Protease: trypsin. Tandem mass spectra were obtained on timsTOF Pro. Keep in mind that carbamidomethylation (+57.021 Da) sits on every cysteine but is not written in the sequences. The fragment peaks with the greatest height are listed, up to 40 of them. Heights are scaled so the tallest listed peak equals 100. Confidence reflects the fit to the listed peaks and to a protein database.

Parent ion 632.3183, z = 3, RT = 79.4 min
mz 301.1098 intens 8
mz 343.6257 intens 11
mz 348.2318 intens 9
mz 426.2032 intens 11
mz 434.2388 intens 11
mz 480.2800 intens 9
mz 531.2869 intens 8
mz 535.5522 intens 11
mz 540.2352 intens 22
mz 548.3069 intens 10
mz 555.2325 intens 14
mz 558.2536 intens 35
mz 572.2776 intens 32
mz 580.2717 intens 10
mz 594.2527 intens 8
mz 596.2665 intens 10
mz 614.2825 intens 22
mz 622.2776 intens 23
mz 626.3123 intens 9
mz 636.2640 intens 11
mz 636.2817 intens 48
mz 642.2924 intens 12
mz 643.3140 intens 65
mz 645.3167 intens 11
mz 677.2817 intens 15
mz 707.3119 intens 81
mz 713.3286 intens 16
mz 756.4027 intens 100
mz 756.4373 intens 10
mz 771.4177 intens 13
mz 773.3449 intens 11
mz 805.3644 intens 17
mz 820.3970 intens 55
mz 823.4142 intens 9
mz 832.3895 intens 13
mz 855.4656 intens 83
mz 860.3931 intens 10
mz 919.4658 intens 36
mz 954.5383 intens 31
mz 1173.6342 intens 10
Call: NADGSLTAFVVIAM[Oxidation]QEGR - 90%
Elemental formula: C80H131N23O28S; Precursor error: +4.0 ppm; Share of listed intensity explained: 66%; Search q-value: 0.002; Measured neutral mass: 1893.933 Da; Residues the ladder does not order: N1-D3, G4-L6, T7-V10, M14-R18
Peak annotations:
m/z 756.40: y_7-CH4SO
m/z 855.47: y_8-CH4SO
m/z 707.31: y_6
m/z 643.31: y_6-CH4SO
m/z 820.40: y_7
m/z 636.28: y_5
m/z 919.47: y_8
m/z 558.25: b_6
m/z 572.28: y_5-CH4SO
m/z 954.54: y_9-CH4SO
m/z 540.24: b_6-H2O
m/z 860.39: b_9-NH3
m/z 626.31: parent-H2O^3
m/z 301.11: b_3